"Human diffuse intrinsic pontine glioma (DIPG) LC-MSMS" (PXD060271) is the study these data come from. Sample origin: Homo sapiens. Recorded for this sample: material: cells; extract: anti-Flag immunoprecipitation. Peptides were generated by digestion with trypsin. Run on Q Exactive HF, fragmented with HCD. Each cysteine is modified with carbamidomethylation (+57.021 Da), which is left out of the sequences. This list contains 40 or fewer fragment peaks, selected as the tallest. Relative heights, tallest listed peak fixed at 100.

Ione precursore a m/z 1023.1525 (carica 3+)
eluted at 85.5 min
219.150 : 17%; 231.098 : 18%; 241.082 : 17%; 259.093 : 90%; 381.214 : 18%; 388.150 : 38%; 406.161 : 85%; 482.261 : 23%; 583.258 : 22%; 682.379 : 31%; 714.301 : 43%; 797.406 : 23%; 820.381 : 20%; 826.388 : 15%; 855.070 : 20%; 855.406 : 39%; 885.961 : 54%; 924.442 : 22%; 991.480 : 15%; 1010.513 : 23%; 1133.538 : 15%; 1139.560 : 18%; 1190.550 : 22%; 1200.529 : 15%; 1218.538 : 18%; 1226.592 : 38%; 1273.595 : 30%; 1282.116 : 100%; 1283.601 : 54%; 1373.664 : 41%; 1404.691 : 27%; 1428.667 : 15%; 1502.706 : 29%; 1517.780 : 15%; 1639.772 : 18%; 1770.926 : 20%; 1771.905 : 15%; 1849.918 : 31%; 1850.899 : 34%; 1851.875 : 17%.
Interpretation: EEFVPSNHFMPIHEFSENVDSLTSFK, 0.99
Mods: none | Calculated monoisotopic mass: 3066.4069 Da | Precursor mass error: +9.4 ppm | Matched intensity: 65% | Source protein: Aftiphilin (AFTPH, Q6ULP2) | Location: 57-82 | Species: Homo sapiens | Stretches of unproven order: P5-M10, P11-I12, N18-V19, S21-L22, S24-K26
Labelled peaks: 231.098 [a2]; 241.082 [b2-H2O]; 259.093 [b2]; 381.214 [y3]; 388.150 [b3-H2O]; 406.161 [b3]; 482.261 [y4]; 682.379 [y6]; 714.301 [internal PSNHFM]; 797.406 [y7]; 820.381 [y14(2+)]; 1010.513 [y9]; 1139.560 [y10]; 1200.529 [b10-H2O]; 1218.538 [b10]; 1226.592 [y11]; 1273.595 [y22-NH3(2+)]; 1282.116 [y22(2+)]; 1373.664 [y12]; 1428.667 [b12]; 1502.706 [y13]; 1639.772 [y14]; 1849.918 [y16]